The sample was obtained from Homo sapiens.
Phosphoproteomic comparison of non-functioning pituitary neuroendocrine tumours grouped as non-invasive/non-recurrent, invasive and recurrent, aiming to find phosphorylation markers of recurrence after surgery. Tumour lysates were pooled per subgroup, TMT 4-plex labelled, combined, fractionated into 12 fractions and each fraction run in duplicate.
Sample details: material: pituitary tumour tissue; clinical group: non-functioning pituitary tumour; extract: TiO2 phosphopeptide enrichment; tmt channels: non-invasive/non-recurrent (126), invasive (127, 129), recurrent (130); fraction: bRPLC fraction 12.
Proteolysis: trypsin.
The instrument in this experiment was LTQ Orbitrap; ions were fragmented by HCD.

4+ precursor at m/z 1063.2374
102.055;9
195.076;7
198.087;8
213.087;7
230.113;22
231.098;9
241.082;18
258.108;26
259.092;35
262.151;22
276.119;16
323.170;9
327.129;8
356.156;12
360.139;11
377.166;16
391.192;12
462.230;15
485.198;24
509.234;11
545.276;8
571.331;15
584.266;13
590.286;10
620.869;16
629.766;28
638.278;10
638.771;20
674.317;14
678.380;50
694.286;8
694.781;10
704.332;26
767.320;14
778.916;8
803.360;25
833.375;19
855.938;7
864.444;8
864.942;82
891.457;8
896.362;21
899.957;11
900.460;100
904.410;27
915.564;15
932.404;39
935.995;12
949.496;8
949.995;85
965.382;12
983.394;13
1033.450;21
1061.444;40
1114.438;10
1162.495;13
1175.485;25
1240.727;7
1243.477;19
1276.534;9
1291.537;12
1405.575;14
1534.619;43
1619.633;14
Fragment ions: 262.151: y2, 391.192: y3, 462.230: y4, 590.286: y5, 704.332: y6, 833.375: y7, 904.410: y8, 1033.450: y9, 1162.495: y10, 1291.537: y11, 915.564: b4, 571.331: b6^2+, 1240.727: b7, 620.869: b7^2+, 678.380: b8^2+, 778.916: b11^2+, 864.942: b13^2+, 900.460: b14^2+, 949.995: b15^2+, 855.938: b13-H2O^2+, 891.457: b14-H2O^2+, 230.113: internal QE-CO, 231.098: internal EE-CO, 241.082: internal EE-H2O, 258.108: internal QE, 259.092: internal EE, 356.156: internal PSGN, 485.198: internal PSGNE, 584.266: internal PSGNEV, 102.055: imm. E
Peptide call: (tmt)-AK(tmt)QEPEVN(deam)GGSGDAVPSGNEVSENM(ox)EEEAENQAESR (fair); alternatively (tmt)-AK(tmt)QEPEVN(deam)GGSGDAVP(ox)SGNEVSENMEEEAENQAESR (speculative)
Neutral mass: 4248.920 Da